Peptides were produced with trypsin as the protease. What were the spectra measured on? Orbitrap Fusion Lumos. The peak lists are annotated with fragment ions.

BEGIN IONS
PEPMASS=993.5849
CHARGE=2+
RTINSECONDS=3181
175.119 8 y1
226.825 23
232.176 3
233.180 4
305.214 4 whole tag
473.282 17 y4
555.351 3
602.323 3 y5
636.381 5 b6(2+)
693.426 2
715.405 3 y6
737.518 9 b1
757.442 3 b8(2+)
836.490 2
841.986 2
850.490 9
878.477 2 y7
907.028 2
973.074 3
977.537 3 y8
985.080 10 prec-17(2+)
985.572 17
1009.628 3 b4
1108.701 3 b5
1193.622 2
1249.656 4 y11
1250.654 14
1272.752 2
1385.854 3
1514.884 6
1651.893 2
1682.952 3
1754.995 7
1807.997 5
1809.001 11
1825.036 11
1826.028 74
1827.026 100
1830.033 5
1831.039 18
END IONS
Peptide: [+304.2071]-K[+304.2071]GSQVYIEGQLR (very strong)
Mods: a TMTpro tag on the N-terminus and a TMTpro tag on K1
Mass error: -0.1 ppm
Matched intensity: 18%
Bond coverage: 7 of 11
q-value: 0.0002
Neutral mass: 1985.155 Da